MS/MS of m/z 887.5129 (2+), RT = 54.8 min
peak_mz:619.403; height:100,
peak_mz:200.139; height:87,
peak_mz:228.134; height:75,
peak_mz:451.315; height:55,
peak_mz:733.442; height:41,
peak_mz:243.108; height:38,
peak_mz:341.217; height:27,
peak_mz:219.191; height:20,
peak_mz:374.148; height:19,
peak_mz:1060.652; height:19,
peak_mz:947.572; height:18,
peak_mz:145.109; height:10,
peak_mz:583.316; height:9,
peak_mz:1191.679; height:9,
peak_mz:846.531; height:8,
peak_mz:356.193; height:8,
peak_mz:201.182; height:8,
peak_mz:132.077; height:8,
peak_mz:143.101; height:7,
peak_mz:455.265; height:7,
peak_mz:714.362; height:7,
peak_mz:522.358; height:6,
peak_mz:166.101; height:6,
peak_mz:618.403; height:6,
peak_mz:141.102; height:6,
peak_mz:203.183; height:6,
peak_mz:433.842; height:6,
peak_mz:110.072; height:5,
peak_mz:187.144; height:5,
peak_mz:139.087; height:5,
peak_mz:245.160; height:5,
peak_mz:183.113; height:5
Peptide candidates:
1. NLINQMLTINPAK[iTRAQ8plex], probability 0.99
Mods: an iTRAQ 8-plex tag on K13
Calculated mass: 1773.0125 Da
Mass error: -0.7 ppm
Share of listed intensity explained: 83%
Stretches of unproven order: N1-L2
Peak annotations: 619.403 y3; 200.139 a2; 228.134 b2; 451.315 y1; 733.442 y4; 243.108 internal-NQ; 341.217 b3; 374.148 internal-NQM; 1060.652 y7; 947.572 y6; 583.316 b5; 1191.679 y8; 846.531 y5; 356.193 internal-INQ; 455.265 b4; 714.362 b6; 522.358 y2

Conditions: The proteins were cleaved with trypsin. MS instrument: Q Exactive.